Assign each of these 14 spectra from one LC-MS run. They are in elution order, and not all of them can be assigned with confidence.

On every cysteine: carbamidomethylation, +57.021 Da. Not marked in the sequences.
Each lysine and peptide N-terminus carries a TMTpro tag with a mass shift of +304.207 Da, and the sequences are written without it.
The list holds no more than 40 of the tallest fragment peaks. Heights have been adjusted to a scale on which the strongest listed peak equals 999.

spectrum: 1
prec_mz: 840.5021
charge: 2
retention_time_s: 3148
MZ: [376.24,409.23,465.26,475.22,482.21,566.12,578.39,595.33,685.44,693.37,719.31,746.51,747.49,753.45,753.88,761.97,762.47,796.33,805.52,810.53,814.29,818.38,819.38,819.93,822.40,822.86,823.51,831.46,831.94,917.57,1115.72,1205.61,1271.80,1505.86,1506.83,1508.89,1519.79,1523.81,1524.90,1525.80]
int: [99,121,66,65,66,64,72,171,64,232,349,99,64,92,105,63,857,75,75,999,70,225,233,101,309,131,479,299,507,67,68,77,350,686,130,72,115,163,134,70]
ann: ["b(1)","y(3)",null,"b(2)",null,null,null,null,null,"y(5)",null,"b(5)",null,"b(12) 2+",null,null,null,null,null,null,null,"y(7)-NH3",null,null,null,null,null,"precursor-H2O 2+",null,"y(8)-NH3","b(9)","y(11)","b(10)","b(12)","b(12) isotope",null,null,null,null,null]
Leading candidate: AVSALVAAQRPHR
Probability correct: 99%

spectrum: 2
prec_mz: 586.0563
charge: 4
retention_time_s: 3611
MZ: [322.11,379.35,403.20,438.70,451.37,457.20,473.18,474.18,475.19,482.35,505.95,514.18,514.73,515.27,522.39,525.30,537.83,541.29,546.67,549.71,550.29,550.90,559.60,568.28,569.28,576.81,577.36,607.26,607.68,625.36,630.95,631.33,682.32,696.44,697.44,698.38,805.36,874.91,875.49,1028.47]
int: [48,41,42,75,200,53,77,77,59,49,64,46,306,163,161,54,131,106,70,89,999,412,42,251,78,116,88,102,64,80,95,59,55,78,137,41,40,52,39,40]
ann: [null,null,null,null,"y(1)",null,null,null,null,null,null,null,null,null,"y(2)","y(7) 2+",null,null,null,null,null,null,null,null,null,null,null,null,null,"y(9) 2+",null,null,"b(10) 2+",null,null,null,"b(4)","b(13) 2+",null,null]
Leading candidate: ELEEASEAEAQQEAAK
Probability correct: 90%

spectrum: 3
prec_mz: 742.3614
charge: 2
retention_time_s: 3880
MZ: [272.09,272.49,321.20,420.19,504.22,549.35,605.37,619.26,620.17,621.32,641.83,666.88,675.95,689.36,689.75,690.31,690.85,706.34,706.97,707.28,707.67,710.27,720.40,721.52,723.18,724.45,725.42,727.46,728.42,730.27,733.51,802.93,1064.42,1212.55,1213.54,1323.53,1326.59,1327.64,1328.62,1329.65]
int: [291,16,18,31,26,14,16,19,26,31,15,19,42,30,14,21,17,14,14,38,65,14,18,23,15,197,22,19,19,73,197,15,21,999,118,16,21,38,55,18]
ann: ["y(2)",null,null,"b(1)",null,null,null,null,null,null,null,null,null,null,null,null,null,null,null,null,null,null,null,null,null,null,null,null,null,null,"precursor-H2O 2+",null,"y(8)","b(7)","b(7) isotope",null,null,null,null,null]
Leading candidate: DEFSQWDPR
Probability correct: 65%

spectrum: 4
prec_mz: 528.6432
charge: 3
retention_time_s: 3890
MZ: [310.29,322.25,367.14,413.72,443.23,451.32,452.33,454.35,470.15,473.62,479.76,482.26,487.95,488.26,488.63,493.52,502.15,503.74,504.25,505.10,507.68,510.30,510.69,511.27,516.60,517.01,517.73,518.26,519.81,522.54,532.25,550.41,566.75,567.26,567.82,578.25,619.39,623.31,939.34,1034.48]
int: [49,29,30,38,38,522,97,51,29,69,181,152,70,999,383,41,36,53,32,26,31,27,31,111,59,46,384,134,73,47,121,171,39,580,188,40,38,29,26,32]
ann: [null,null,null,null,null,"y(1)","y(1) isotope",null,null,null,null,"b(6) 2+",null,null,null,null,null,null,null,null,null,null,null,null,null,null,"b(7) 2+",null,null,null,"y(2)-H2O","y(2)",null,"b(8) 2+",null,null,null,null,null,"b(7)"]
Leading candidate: VDTIDDAVK
Probability correct: 90%

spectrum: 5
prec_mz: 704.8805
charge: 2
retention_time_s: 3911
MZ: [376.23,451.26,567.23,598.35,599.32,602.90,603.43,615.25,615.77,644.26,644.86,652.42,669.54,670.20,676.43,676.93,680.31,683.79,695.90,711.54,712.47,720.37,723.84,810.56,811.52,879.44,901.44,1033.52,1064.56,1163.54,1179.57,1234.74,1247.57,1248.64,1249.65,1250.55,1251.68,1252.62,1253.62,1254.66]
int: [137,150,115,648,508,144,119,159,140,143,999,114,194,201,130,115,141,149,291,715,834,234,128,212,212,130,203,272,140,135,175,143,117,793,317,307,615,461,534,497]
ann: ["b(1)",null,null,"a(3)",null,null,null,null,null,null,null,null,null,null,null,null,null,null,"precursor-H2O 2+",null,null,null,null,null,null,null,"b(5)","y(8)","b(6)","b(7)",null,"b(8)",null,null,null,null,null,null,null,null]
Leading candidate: ASYQFYVAR
Probability correct: 90%

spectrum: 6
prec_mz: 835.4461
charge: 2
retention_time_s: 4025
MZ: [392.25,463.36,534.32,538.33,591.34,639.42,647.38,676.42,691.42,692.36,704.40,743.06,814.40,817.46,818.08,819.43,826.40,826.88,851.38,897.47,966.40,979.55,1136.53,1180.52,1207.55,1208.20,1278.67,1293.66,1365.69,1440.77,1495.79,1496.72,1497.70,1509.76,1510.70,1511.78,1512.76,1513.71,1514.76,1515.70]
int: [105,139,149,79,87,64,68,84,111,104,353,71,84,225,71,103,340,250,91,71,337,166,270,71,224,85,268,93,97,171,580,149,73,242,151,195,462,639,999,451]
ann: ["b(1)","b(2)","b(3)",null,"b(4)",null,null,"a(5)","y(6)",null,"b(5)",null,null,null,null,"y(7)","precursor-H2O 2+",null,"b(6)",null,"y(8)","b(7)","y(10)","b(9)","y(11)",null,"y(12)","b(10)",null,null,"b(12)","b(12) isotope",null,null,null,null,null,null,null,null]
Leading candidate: SAAGIFQSNLSDR
Probability correct: 99%

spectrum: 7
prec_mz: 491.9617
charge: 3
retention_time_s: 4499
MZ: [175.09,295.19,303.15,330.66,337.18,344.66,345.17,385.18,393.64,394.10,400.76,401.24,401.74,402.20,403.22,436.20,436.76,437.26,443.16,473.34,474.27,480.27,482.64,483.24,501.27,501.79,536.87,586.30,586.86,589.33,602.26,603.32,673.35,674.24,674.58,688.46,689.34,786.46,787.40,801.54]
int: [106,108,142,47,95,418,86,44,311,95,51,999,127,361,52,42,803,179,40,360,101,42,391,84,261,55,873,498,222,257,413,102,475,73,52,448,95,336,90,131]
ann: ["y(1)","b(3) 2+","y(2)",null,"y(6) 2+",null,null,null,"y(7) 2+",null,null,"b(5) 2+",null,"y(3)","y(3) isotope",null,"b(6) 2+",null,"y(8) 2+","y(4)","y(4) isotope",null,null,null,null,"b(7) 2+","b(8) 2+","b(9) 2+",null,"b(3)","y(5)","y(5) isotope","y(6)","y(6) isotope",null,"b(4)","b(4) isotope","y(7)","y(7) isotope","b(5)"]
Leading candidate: VNAVLAEAVQR
Probability correct: 99%

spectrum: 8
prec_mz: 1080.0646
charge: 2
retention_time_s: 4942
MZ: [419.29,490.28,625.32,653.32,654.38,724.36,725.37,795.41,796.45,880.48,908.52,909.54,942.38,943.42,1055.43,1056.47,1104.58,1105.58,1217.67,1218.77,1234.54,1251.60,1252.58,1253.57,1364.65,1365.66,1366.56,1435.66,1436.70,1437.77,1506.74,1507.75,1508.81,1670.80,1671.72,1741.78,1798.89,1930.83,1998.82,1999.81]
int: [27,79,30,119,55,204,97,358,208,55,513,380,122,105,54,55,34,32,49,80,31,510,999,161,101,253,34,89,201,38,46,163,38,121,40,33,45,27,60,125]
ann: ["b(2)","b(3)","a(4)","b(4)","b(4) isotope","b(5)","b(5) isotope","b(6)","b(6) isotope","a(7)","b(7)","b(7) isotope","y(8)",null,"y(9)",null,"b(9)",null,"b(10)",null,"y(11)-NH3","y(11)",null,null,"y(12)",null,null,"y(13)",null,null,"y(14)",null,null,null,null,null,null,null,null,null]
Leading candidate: GGAYAALPVISQASCFSR
Probability correct: 90%

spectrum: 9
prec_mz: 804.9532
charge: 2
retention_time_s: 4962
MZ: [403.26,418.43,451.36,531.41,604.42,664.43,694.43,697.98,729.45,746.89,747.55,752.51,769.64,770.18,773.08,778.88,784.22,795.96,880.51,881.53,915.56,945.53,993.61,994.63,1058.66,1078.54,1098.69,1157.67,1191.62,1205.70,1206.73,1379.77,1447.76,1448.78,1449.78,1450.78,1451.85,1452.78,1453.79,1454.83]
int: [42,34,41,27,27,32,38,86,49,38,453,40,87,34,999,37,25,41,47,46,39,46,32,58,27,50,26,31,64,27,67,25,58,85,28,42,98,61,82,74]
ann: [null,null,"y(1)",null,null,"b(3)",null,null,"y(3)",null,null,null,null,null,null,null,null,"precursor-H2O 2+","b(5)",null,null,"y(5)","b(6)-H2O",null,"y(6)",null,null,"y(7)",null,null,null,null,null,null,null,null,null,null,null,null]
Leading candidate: M[Oxidation]VISEMFK
Probability correct: 90%

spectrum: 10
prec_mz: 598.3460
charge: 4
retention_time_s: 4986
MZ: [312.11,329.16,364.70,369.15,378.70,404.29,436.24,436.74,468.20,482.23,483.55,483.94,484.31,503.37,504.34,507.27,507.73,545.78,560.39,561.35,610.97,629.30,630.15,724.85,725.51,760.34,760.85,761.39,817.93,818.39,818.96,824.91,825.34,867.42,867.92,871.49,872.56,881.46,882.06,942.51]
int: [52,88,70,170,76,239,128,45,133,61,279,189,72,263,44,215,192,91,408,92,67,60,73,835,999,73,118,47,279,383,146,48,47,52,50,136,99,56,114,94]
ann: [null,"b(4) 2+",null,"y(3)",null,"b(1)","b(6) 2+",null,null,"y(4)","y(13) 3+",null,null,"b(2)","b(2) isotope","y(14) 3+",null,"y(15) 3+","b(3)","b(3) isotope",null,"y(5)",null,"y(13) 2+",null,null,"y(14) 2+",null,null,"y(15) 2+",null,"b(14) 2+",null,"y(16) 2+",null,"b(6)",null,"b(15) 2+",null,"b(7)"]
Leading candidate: VVGPVDAPGDRPLALFLHGR
Probability correct: 99%

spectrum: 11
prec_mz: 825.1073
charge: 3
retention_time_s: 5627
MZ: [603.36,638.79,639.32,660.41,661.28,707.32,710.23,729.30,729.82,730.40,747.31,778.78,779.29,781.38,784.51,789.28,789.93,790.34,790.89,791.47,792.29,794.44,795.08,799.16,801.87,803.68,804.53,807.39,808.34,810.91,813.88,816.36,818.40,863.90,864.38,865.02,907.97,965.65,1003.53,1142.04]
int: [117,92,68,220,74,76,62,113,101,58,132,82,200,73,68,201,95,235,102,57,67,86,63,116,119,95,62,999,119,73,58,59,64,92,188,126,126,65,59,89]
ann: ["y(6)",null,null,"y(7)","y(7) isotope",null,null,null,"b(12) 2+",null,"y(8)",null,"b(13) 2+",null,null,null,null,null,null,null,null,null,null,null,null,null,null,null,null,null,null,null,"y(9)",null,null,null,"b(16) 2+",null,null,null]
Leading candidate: LGAALDGAYSAYVVASGGGQSVR
Probability correct: 60%

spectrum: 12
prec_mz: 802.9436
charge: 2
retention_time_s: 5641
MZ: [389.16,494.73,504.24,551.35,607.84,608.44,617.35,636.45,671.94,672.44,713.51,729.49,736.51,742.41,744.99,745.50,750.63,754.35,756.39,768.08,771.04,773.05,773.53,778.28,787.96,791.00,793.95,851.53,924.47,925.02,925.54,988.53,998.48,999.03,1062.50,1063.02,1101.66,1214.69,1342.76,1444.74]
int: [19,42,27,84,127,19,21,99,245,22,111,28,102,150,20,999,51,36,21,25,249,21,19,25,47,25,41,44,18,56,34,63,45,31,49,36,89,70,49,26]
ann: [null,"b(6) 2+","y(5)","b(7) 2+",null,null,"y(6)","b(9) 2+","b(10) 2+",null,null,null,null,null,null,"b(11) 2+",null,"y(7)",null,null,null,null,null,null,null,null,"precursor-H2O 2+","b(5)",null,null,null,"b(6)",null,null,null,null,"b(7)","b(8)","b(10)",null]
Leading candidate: SQFLAHLLGAM[Oxidation]P
Probability correct: 99%

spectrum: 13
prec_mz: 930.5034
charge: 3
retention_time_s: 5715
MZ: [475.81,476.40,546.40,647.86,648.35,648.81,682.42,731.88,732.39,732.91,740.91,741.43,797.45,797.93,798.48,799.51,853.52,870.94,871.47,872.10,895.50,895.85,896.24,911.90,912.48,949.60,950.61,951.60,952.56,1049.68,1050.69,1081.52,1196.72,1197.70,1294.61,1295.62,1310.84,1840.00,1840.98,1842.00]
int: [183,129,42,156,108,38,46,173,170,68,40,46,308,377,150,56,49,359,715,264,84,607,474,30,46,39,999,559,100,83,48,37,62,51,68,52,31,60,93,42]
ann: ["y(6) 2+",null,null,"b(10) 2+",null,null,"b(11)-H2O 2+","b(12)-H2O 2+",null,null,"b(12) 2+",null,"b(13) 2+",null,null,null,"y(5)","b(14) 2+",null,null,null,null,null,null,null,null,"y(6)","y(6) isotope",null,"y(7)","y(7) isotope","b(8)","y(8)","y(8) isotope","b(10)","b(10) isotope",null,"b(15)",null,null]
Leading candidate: EAM[Oxidation]EATGANVSVLFVPPAFSK
Probability correct: 90%

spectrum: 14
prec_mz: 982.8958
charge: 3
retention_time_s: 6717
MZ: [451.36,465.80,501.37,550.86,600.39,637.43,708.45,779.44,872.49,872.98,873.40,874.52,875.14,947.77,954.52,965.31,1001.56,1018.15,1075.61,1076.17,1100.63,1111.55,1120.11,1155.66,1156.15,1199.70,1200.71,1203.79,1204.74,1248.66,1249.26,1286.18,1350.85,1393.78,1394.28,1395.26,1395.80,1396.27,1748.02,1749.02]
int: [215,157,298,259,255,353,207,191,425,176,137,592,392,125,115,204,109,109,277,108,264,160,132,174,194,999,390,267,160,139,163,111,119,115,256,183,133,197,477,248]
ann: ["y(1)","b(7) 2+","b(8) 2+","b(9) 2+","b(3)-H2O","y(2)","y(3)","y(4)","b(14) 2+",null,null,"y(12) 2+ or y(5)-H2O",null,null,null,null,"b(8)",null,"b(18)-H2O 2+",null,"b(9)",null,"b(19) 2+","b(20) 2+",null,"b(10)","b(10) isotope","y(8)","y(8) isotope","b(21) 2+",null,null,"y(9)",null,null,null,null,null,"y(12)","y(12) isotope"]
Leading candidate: EPSGVVGAVVPWNFPLTLAAWK
Probability correct: 90%

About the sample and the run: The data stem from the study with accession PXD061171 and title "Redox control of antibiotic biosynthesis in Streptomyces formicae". The sample was obtained from Streptomyces formicae. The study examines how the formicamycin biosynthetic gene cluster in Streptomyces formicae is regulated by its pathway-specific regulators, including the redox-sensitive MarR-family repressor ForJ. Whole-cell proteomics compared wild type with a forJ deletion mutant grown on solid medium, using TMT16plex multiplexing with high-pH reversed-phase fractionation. Sample conditions: material: whole-cell biomass; medium: SFM agar; time: 5 days growth. enzyme=trypsin. How were the spectra acquired? On Orbitrap Eclipse, using CID. MS2 resolution: low (0.5 m/z tolerance).